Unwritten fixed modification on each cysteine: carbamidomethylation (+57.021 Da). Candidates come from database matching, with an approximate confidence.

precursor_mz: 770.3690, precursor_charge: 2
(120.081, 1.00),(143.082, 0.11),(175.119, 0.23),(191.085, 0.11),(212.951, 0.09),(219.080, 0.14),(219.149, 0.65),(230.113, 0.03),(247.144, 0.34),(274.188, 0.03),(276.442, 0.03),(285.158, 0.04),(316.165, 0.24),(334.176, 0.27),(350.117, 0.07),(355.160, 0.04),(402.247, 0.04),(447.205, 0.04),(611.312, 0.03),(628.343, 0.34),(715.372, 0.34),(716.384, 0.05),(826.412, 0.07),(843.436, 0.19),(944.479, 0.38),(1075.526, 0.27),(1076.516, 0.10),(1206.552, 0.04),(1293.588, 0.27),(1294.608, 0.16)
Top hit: FVSMMTQSPEQVR (prob. 99%)
Chemical formula: C65H106N18O21S2; Theoretical neutral mass: 1538.7221 Da; Error: +0.9 ppm; Matched intensity: 89%; Cleavages seen: 10 of 12; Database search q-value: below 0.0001; Residues whose order the peaks leave open: F1-V2, P9-E10
Peak labels: 120.081 is immonium F, 219.149 is a2, 944.479 is y8, 247.144 is b2, 628.343 is y5, 715.372 is y6, 1293.588 is y11, 334.176 is b3, 1075.526 is y9, 316.165 is b3-H2O, 175.119 is y1, 843.436 is y7, 219.080 is int. SM, 191.085 is int. SM-CO, 826.412 is y7-NH3, 1206.552 is y10, 447.205 is b4-H2O, 402.247 is y3, 355.160 is int. PEQ, 230.113 is int. TQ, 274.188 is y2, 611.312 is y5-NH3

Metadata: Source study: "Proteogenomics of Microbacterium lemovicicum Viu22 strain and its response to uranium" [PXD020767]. Sample organism: Microbacterium sp. LEw-1055. The sample: strain: Viu22. Digestion: trypsin. Recorded on Q Exactive HF.